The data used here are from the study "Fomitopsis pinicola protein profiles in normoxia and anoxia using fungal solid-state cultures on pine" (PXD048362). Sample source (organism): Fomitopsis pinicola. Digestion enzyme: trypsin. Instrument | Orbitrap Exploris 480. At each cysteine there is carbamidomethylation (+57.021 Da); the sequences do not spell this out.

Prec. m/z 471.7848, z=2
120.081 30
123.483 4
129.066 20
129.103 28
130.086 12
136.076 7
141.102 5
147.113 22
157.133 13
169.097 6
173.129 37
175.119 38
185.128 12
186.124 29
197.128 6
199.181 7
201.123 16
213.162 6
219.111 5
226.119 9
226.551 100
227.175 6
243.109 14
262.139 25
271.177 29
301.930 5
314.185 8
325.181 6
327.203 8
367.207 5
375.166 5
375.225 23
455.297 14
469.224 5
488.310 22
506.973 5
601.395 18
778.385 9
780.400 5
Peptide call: GANVLLLDK
Chance of being right: 99%
Could also be: none
Modified residues: none
Formula: C42H75N11O13
Calculated mass: 941.5546 Da
Precursor mass error: +0.5 ppm
Protein: fumarate reductase (NADH) (FOMPIDRAFT_1025451, S8FCR1)
Neutral mass: 941.555 Da
Fragment assignments:
120.081 30 n/a
123.483 4 n/a
129.066 20 b(2)
129.103 28 y(1)-H2O
130.086 12 y(1)-NH3
136.076 7 n/a
141.102 5 n/a
147.113 22 y(1)
157.133 13 n/a
169.097 6 n/a
173.129 37 n/a
175.119 38 n/a
185.128 12 n/a
186.124 29 n/a
197.128 6 n/a
199.181 7 n/a
201.123 16 n/a
213.162 6 n/a
219.111 5 n/a
226.119 9 n/a
226.551 100 n/a
227.175 6 n/a
243.109 14 b(3)
262.139 25 y(2)
271.177 29 n/a
301.930 5 n/a
314.185 8 n/a
325.181 6 n/a
327.203 8 int. NVL
367.207 5 n/a
375.166 5 n/a
375.225 23 y(3)
455.297 14 n/a
469.224 5 n/a
488.310 22 y(4)
506.973 5 n/a
601.395 18 y(5)
778.385 9 n/a
780.400 5 n/a